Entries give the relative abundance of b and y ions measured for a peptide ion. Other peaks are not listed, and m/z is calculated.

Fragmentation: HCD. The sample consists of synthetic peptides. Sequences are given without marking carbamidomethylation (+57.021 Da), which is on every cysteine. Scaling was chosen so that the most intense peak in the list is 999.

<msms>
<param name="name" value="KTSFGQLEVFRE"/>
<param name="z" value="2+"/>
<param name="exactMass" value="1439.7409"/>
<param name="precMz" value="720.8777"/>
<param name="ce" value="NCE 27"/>
<MZ>1211.605 977.505 1312.653 679.341 792.425 550.298 230.150 1124.573 647.351 451.230 920.484 891.457 317.182 304.162 464.250 649.330 762.414 990.525 446.232 521.272 562.790 1137.594 148.060 606.306</MZ>
<I>999 736 684 420 403 351 333 333 298 245 210 158 140 123 123 123 123 123 70 70 53 53 35 35</I>
<annotation>"y10" "y8" "y11" "y5" "y6" "y4" "b2" "y9" "b11²⁺" "y3" "y7" "b8" "b3" "y2" "b4" "b6" "b7" "b9" "b8²⁺" "b5" "y9²⁺" "b10" "y1" "y10²⁺"</annotation>
</msms>

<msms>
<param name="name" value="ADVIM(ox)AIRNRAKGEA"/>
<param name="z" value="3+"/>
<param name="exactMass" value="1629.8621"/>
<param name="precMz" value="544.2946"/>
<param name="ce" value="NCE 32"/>
<MZ>673.372 722.906 780.420 616.830 187.071 286.140 543.312 678.382 771.414 507.794 745.395 886.482 399.224 451.252 219.098 475.251 614.335 631.352 706.893 901.496</MZ>
<I>999 889 779 480 320 220 130 130 120 60 50 50 40 30 20 20 20 20 20 10</I>
<annotation>"y12²⁺" "y13²⁺" "y14²⁺" "y11²⁺" "b2" "b3" "y10²⁺" "b12²⁺" "b14²⁺" "y9²⁺" "y7" "b8" "b4" "y8²⁺" "y2" "y5" "b11²⁺" "y6" "b13²⁺" "y8"</annotation>
</msms>

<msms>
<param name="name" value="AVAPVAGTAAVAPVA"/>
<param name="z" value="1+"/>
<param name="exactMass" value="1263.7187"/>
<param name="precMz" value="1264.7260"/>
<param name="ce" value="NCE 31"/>
<MZ>738.414 809.452 667.377 908.520 509.308 286.176 339.203 438.271 242.150 979.557 357.213 566.330 171.113</MZ>
<I>999 909 729 350 280 230 230 220 150 110 90 90 40</I>
<annotation>"b9" "b10" "b8" "b11" "b6" "y3" "b4" "b5" "b3" "b12" "y4" "b7" "b2"</annotation>
</msms>

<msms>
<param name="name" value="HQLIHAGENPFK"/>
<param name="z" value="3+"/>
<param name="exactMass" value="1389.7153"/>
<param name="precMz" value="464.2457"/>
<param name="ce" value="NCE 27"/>
<MZ>500.752 315.180 762.378 492.293 691.341 379.209 147.113 450.222 549.278 266.125 443.730 391.234 350.698 627.336 294.181 563.306 505.277 1000.496 629.352 899.437</MZ>
<I>999 460 380 310 250 210 200 170 170 160 130 120 110 110 70 70 60 50 40 40</I>
<annotation>"b9²⁺" "b5²⁺" "y7" "b4" "y6" "b3" "y1" "y8²⁺" "b10²⁺" "b2" "b8²⁺" "y3" "b6²⁺" "y11²⁺" "y2" "y10²⁺" "y4" "b9" "b5" "y8"</annotation>
</msms>

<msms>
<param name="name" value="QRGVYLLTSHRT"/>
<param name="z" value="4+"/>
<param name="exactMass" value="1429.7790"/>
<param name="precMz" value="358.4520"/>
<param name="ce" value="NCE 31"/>
<MZ>601.305 500.258 441.257 714.389 342.188 301.156 250.632 604.320 276.167 207.116 357.698 285.167 827.473 120.066 171.598</MZ>
<I>999 699 330 330 170 130 120 120 100 80 80 70 50 30 20</I>
<annotation>"y5" "y4" "b4" "y6" "b3" "y5²⁺" "y4²⁺" "b5" "y2" "y3²⁺" "y6²⁺" "b2" "y7" "y1" "b3²⁺"</annotation>
</msms>

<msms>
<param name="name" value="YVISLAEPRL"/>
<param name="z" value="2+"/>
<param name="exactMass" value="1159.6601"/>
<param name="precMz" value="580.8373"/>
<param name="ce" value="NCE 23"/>
<MZ>898.536 785.452 263.139 585.336 698.420 449.771 385.256 514.298 376.223 463.255 515.290 576.339 647.376 776.419 349.713 997.604 393.229</MZ>
<I>999 839 719 669 250 240 230 210 170 120 60 50 40 40 30 30 10</I>
<annotation>"y8" "y7" "b2" "y5" "y6" "y8²⁺" "y3" "y4" "b3" "b4" "b9²⁺" "b5" "b6" "b7" "y6²⁺" "y9" "y7²⁺"</annotation>
</msms>

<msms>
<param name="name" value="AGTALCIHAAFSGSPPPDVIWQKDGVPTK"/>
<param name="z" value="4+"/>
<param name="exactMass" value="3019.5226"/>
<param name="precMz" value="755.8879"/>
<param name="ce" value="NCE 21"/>
<MZ>838.954 559.638 907.467 910.981 790.428 869.772 954.497 931.146 882.470 672.822 230.114 301.151 557.279 600.795 966.483 1028.031 345.213 414.235 483.745 588.649 629.306 635.861 685.690 709.369 778.734 816.429 964.829 1344.636 501.303 1113.551</MZ>
<I>999 583 416 333 278 278 250 194 166 139 111 83 83 83 83 83 55 55 55 55 55 55 55 55 55 55 55 55 28 28</I>
<annotation>"y15²⁺" "y15³⁺" "y25³⁺" "y17²⁺" "y14²⁺" "y24³⁺" "y18²⁺" "y26³⁺" "y16²⁺" "b14²⁺" "b3" "b4" "b11²⁺" "b12²⁺" "b10" "y19²⁺" "y3" "b5" "b10²⁺" "y16³⁺" "b13²⁺" "y11²⁺" "y19³⁺" "y20³⁺" "y22³⁺" "y23³⁺" "y27³⁺" "b14" "y5" "b11"</annotation>
</msms>

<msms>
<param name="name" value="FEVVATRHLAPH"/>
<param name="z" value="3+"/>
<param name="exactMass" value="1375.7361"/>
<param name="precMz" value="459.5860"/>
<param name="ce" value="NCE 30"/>
<MZ>253.130 277.118 550.820 501.286 451.751 156.077 615.341 902.495 324.167 376.187 416.233 831.458 1001.564 437.251 730.411 562.814 574.310</MZ>
<I>999 739 659 539 330 300 300 160 130 110 50 50 40 30 30 20 20</I>
<annotation>"y2" "b2" "y10²⁺" "y9²⁺" "y8²⁺" "y1" "y11²⁺" "y8" "y3" "b3" "y7²⁺" "y7" "y9" "y4" "y6" "b10²⁺" "y5"</annotation>
</msms>

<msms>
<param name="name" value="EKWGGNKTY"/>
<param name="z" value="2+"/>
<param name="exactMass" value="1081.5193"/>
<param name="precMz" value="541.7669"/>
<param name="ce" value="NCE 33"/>
<MZ>825.389 182.081 639.310 283.129 444.224 477.246 582.288 411.224 800.405 258.145 451.230 525.267 413.198</MZ>
<I>999 670 569 266 228 177 152 139 126 114 76 76 38</I>
<annotation>"y7" "y1" "y6" "y2" "b3" "y8²⁺" "y5" "y3" "b7" "b2" "b8²⁺" "y4" "y7²⁺"</annotation>
</msms>

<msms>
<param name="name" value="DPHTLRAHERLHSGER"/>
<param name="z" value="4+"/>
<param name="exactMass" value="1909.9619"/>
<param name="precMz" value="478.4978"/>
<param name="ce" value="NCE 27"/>
<MZ>566.968 521.282 487.599 175.119 213.087 350.146 599.319 492.254 596.302</MZ>
<I>999 777 111 37 37 37 37 19 19</I>
<annotation>"y14³⁺" "y13³⁺" "y12³⁺" "y1" "b2" "b3" "y15³⁺" "y8²⁺" "y10²⁺"</annotation>
</msms>

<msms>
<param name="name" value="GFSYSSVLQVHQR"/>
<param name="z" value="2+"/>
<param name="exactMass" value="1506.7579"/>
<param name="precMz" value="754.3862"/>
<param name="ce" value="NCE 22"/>
<MZ>780.448 652.341 440.236 667.363 1053.580 966.548 539.305 608.825 303.178 879.516 1068.536 1205.595 527.294 292.129 175.119 728.325 205.097 969.468 1333.654 1216.643 542.225 841.409</MZ>
<I>999 829 719 649 599 539 390 380 350 330 290 260 230 220 160 160 150 150 150 110 60 60</I>
<annotation>"y6" "y11²⁺" "y3" "y5" "y9" "y8" "y4" "y10²⁺" "y2" "y7" "b10" "b11" "y9²⁺" "b3" "y1" "b7" "b2" "b9" "b12" "y10" "b5" "b8"</annotation>
</msms>

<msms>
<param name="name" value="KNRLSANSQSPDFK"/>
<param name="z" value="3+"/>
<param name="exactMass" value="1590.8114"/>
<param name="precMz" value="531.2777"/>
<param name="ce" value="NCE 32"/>
<MZ>294.181 649.826 593.293 506.261 147.113 732.365 808.384 436.241 543.786 500.270 784.442 670.399 721.352 392.725 335.703 409.208 723.360 871.474 922.427 999.533 253.634 599.362 300.185 675.344 297.150 399.246 592.313 993.464 1086.565</MZ>
<I>999 470 420 290 280 230 170 160 160 130 120 100 100 80 60 60 50 50 50 50 40 40 30 30 20 20 20 20 20</I>
<annotation>"y2" "b12²⁺" "y5" "y4" "y1" "y13²⁺" "y7" "b8²⁺" "b10²⁺" "b9²⁺" "b7" "b6" "y6" "b7²⁺" "b6²⁺" "y3" "b13²⁺" "b8" "y8" "b9" "y4²⁺" "b5" "b5²⁺" "y12²⁺" "y5²⁺" "b3" "b11²⁺" "y9" "b10"</annotation>
</msms>

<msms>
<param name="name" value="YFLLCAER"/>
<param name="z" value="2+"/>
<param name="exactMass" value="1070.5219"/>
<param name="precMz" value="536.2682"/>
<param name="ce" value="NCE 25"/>
<MZ>761.397 311.139 648.313 535.229 424.223 908.466 381.202 375.199 454.737 175.119 537.307 304.162</MZ>
<I>999 609 549 410 230 120 90 60 50 30 30 20</I>
<annotation>"y6" "b2" "y5" "y4" "b3" "y7" "y6²⁺" "y3" "y7²⁺" "y1" "b4" "y2"</annotation>
</msms>

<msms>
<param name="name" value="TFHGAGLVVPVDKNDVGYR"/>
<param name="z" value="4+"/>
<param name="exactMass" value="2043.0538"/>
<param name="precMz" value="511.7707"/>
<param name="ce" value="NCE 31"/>
<MZ>581.796 783.415 684.346 388.200 966.464 395.204 494.272 533.270 483.736 723.342 571.262 631.330 851.437 609.299 175.119 386.182 392.211 426.222 514.241 882.483 1065.532 342.677 443.204</MZ>
<I>999 360 290 250 160 120 120 120 110 100 70 60 50 40 30 30 30 30 30 30 30 10 10</I>
<annotation>"y10²⁺" "b8" "b7" "y10³⁺" "y8" "y3" "y4" "y9²⁺" "y8²⁺" "y6" "b6" "y11²⁺" "y7" "y5" "y1" "b3" "b8²⁺" "y7²⁺" "b5" "b9" "y9" "b7²⁺" "b4"</annotation>
</msms>